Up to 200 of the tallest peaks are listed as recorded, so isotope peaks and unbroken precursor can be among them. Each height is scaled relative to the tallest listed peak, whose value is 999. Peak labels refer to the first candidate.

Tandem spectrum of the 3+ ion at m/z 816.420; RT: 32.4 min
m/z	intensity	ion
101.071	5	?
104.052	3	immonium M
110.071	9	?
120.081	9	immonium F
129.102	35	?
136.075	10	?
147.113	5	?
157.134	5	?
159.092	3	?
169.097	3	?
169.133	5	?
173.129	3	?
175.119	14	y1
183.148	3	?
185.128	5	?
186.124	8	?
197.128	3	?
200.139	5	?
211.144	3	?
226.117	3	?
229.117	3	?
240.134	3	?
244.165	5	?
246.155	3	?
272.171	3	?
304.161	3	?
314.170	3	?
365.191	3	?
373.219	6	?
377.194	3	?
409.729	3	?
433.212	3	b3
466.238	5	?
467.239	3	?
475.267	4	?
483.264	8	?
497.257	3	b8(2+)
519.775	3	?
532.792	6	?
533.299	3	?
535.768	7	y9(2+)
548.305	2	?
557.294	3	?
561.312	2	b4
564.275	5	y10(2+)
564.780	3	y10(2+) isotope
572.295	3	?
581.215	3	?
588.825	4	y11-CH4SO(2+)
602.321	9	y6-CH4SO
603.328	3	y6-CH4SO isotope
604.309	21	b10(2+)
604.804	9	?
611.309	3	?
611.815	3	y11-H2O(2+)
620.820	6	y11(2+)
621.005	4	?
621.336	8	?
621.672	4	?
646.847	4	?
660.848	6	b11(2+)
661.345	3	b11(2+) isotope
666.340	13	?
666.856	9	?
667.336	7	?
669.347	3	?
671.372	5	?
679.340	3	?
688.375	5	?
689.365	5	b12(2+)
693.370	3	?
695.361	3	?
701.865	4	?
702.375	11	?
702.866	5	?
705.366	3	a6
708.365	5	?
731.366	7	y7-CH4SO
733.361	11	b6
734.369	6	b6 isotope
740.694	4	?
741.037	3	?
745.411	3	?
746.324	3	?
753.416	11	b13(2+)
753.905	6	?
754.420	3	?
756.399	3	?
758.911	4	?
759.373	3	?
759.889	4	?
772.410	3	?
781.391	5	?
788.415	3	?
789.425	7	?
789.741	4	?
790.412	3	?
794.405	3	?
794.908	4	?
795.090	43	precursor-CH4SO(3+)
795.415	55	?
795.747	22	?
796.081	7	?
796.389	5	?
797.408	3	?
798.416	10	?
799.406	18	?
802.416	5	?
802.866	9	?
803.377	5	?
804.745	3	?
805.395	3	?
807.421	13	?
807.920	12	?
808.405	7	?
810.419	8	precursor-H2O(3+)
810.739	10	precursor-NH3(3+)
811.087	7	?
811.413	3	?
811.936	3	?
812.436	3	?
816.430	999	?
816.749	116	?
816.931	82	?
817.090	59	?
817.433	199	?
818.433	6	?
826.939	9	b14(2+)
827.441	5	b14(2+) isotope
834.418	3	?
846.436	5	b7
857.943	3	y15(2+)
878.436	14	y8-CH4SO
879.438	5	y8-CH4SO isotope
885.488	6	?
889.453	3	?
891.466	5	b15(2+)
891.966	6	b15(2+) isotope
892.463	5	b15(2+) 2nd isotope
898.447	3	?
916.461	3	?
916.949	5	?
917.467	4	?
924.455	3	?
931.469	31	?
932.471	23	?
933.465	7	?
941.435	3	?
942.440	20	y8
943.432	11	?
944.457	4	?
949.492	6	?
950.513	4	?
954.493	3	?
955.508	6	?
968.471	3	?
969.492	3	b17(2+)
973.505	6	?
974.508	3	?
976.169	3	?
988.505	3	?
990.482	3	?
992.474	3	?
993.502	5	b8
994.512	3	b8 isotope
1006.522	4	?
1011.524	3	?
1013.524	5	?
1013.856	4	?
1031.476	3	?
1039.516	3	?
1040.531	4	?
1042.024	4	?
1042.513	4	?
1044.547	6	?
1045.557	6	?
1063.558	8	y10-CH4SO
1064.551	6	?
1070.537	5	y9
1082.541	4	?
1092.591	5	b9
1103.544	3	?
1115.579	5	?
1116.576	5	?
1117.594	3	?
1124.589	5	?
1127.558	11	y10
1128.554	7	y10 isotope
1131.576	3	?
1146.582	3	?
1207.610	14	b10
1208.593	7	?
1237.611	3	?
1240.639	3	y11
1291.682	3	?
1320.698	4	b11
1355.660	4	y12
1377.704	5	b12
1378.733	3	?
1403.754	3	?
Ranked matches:
* RFEKGDIFVDLGKFEGVM[Oxidation]TSR: 0.99
Formula: C109H171N29O33S
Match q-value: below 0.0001
From protein: Transcription termination/antitermination protein NusA (nusA, B2UQQ4)
Protein positions: 149-169
Precursor neutral mass: 2446.238 Da
Stretches of unproven order: R1-E3, G5-D6, G16-V17, M18-S20

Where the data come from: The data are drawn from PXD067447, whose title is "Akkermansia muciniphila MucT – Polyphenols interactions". Species: Akkermansia muciniphila ATCC BAA-835. Sample details: strain: MucT (ATCC BAA-835); material: cells; medium: basal medium; treatment: vehicle control; time: 21 h. Peptides were generated by digestion with trypsin. The instrument was Orbitrap Exploris 480, and the fragmentation method was HCD.